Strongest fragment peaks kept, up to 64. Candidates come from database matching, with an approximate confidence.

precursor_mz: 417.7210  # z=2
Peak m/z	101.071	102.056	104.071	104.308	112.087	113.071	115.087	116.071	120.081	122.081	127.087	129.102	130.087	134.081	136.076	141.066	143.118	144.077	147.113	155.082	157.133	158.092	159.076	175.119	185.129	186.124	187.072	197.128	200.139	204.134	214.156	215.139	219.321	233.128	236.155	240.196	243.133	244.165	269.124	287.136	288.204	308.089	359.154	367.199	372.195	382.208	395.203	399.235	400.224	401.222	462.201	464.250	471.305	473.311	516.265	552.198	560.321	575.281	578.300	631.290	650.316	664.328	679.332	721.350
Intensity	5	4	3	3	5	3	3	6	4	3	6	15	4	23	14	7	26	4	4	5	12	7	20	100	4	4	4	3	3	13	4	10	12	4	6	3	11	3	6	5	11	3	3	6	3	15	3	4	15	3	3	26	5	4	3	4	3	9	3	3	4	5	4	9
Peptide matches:
1) LAE(+57.02)PYGK - 0.80
2) (+57.02)-LAEPYGK - 0.10
Protein's organism: Homo sapiens
Ions assigned (best match): 129.102 = y1-H2O, 130.087 = y1-NH3, 136.076 = imm Y, 147.113 = y1, 157.133 = a2, 185.129 = b2, 186.124 = y2-H2O, 204.134 = y2, 367.199 = y3, 464.250 = y4, 650.316 = y5, 721.350 = y6

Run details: Source organism: Homo sapiens. Conditions of this sample: material: CD4+ T helper cells (TH0 culture); treatment: UV crosslinking; extract: oligo-dT RNA interactome capture eluate, RNase treated. The digesting enzyme was trypsin. The instrument was Q Exactive HF, and the fragmentation method was HCD.